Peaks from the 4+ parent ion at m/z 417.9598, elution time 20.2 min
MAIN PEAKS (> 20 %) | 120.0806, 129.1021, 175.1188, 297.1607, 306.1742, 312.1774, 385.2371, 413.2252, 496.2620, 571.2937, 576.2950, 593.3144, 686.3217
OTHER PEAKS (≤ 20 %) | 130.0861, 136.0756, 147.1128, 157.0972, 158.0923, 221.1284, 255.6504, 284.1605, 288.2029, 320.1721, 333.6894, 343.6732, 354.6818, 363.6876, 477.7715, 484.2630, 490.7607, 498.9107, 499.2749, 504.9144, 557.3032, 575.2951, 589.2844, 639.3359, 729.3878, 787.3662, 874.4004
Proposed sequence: (+43.01)-LTFRPHSTDSATHR
Certainty: 99%
Competing matches: none
PTMs: carbamylation on the N-terminus | Calculated monoisotopic mass: 1667.8128 Da | Precursor error: -1.6 ppm | Explained intensity: 47% | Species: Homo sapiens | Order taken from the database: T2-H6
Matched peaks:
120.0806	Imm-F
129.1021	a1
157.0972	b1
158.0923	y1-NH3
175.1188	y1
312.1774	y2
413.2252	y3
484.2630	y4
498.9107	b13^3
504.9144	y13^3
571.2937	y5
686.3217	y6
787.3662	y7
874.4004	y8

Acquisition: Species sampled: Homo sapiens. Proteins were proteolysed with trypsin. The peptide ions were fragmented by HCD.